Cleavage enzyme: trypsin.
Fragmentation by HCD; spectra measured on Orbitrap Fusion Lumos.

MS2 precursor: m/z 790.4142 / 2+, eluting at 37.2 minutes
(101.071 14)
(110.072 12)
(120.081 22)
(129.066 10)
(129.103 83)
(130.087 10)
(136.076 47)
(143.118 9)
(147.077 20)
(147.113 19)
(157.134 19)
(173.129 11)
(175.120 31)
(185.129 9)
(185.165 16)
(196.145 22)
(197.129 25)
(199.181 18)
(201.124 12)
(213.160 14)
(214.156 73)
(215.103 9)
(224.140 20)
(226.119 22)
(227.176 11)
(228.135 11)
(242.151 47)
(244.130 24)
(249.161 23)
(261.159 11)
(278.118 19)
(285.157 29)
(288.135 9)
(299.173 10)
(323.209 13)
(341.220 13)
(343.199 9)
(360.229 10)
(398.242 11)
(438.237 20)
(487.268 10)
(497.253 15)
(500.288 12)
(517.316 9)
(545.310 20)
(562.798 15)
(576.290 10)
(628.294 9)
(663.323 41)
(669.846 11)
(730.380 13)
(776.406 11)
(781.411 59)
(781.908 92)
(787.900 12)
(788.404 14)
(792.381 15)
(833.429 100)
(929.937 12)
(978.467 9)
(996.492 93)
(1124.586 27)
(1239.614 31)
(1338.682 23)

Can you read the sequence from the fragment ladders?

Precursor neutral mass is 1578.814 Da (m/z 790.4142, charge state 2+).

y series, read from the C-terminus, starting from water plus a proton (19.018):
y1 175.120: +156.102 = R
y? 576.290: +401.170 = an unresolved gap
y? 663.323: +87.033 = S
y? 776.406: +113.083 = L/I
y? 833.429: +57.023 = G
y? 996.492: +163.063 = Y
y? 1124.586: +128.094 = K
y? 1239.614: +115.028 = D
y? 1338.682: +99.068 = V
Gap between the last y ion and the whole peptide (MH+): 241.14 = possibly L/I + Q

For the b series, read from the N-terminus and start from a proton (1.007):
b2 242.151: +241.144 = possibly L/I + Q
b3 341.220: +99.069 = V

Putting the steps together: {241.144}VDKYGLS{401.170}R. This is not a full sequence. Leu and Ile weigh the same, so both are written L.

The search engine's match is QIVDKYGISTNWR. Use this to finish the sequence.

241.144 Da is QI, whose residues add up to 241.143.
401.170 Da is TNW, whose residues add up to 401.170.
The peptide's calculated mass is 1578.815 Da.

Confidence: confident
Annotated peaks:
101.071  a1+
136.076  immonium Y
173.129  internal IS-CO
175.120  y1+
185.165  internal IV-CO
201.124  internal IS
213.160  internal IV
214.156  a2+
215.103  internal VD
224.140  b2-H2O+
242.151  b2+
244.130  internal DK
323.209  b3-H2O+
341.220  b3+
343.199  internal VDK
438.237  b4-H2O+
562.798  y9++
576.290  y4+
663.323  y5+
669.846  y11++
730.380  b6-NH3+
776.406  y6+
781.411  precursor-H2O++
781.908  precursor-NH3++
833.429  y7+
996.492  y8+
1124.586  y9+
1239.614  y10+
1338.682  y11+